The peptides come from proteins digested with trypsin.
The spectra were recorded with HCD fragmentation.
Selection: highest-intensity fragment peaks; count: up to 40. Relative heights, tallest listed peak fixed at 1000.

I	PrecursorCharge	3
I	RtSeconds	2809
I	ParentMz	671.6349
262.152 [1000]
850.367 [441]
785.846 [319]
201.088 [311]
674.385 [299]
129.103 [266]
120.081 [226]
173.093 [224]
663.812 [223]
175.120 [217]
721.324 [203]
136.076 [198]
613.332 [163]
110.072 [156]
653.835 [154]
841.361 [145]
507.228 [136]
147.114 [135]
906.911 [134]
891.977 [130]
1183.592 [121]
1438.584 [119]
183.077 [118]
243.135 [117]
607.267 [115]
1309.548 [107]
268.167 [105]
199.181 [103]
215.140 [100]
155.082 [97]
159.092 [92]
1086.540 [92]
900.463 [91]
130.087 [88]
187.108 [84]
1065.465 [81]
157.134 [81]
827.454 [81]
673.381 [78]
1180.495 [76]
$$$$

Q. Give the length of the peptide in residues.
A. 17 residues.

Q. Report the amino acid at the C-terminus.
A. The residue is arginine (R).

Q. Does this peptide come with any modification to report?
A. No, nothing to report.

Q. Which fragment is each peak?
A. 175.12 [y1], 262.15 [y2], 507.23 [y8++], 607.27 [y10++], 663.81 [y11++], 721.32 [y12++], 785.85 [y13++], 850.37 [y14++], 906.91 [y15++], 201.09 [b2], 841.36 [y14-H2O++], 183.08 [b2-H2O], 173.09 [a2], 215.14 [internal IE-CO], 243.14 [internal IE], 136.08 [imm. Y]

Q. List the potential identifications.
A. EAIEEDLAEGYREMDSR - 0.99